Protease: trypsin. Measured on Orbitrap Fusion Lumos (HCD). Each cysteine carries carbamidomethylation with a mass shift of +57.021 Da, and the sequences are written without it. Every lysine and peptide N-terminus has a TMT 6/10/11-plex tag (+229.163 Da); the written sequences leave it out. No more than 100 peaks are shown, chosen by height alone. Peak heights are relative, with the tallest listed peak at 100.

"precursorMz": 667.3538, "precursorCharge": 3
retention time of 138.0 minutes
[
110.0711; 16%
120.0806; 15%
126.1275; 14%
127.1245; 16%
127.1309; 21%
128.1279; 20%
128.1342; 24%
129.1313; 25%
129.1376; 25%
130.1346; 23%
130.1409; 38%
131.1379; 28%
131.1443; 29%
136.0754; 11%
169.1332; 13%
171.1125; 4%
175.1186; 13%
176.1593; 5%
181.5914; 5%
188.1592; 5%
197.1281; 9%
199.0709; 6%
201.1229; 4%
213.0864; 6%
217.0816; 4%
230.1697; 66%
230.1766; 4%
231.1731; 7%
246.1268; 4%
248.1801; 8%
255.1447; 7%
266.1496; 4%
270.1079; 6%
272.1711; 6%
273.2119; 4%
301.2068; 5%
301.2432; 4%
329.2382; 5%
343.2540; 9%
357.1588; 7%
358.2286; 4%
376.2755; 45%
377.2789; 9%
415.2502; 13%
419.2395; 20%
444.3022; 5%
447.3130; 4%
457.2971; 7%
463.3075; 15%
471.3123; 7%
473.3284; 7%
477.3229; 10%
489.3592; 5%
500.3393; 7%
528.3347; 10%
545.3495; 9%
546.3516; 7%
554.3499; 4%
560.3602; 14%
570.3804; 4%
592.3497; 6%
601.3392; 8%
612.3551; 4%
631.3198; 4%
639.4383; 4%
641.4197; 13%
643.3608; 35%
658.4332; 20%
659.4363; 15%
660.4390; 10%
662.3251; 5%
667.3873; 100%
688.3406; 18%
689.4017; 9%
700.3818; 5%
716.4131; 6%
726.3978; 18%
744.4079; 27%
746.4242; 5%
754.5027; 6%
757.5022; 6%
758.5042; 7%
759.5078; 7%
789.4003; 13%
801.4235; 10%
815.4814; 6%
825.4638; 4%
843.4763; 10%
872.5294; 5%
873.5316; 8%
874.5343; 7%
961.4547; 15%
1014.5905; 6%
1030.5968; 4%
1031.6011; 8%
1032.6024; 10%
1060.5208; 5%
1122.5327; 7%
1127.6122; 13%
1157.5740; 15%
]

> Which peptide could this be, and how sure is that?
ANIDTVPVCIGPDFPR [confident]

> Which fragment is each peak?
y1 at 175.1186; y2 at 272.1711; y3 at 419.2395; y5 at 631.3198; y6 at 688.3406; y7 at 801.4235; y8 at 961.4547; y9 at 1060.5208; y10 at 1157.5740; b1 at 301.2068; b2 at 415.2502; b3 at 528.3347; b4 at 643.3608; b5 at 744.4079; b6 at 843.4763; y2-NH3 at 255.1447; b5-H2O at 726.3978; b6-H2O at 825.4638; a1 at 273.2119; a3 at 500.3393; a5 at 716.4131; a6 at 815.4814; internal GPD at 270.1079; internal PVC at 357.1588; imm(F) at 120.0806; tag ion at 230.1697; reporter at 126.1275; reporter at 127.1245; reporter at 127.1309; reporter at 128.1279; reporter at 128.1342; reporter at 129.1313; reporter at 129.1376; reporter at 130.1346; reporter at 130.1409; reporter at 131.1379; reporter at 131.1443; tag ion 13C at 231.1731

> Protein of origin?
Alpha-ketoglutarate-dependent dioxygenase FTO (A0A8D0W6S0), residues 194 to 209; it is shared, with other genes numbering 21.

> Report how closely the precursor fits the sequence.
Theoretical m/z 667.3539; mass error -0.2 ppm.